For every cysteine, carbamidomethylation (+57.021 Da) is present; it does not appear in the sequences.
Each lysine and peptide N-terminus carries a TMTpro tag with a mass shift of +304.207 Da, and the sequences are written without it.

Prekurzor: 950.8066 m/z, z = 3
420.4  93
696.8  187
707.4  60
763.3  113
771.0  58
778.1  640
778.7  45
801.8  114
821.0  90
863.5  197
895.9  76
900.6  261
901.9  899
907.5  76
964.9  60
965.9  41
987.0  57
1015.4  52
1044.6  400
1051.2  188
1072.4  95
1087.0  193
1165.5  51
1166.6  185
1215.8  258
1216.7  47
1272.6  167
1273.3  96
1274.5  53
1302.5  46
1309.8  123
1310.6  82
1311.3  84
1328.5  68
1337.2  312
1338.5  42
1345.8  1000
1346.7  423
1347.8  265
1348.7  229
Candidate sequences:
1. DTGENTEGKKDEDAGQDE (0.99)
Chemical formula: C98[13C]21H191N25[15N]6O48
Theoretical neutral mass: 2849.3984 Da
Precursor error: -0.2 ppm
Intensity explained: 37%
Bond coverage: 13 of 17
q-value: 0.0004
Protein match: S-arrestin (Sag, P20443)
Position in protein: 386-403
Protein's organism: Mus musculus
Neutral mass: 2849.398 Da
Annotated peaks: 763.3 y7, 900.6 y11 2+, 964.9 y12 2+, 1015.4 y13 2+, 1072.4 y14 2+, 1165.5 y16 2+, 420.4 b1, 707.4 b4, 771.0 b9 2+, 987.0 b10 2+, 1044.6 b11 2+, 696.8 b11 3+, 1166.6 b13 2+, 801.8 b14 3+, 821.0 b15 3+, 901.9 b17 3+

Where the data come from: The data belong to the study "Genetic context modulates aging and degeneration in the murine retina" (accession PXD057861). Source species: Mus musculus. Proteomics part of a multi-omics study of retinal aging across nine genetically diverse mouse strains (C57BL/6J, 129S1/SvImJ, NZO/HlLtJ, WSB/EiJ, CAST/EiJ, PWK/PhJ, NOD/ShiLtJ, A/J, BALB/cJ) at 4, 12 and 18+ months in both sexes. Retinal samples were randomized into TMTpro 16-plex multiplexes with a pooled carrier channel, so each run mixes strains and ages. Sample conditions: material: retina; mixed conditions: nine mouse strains at 4, 12 and 18 months, both sexes, plus pooled carrier channel. The protease used was trypsin. Which instrument and fragmentation? Orbitrap Eclipse and CID. MS2 resolution: low (0.5 m/z tolerance).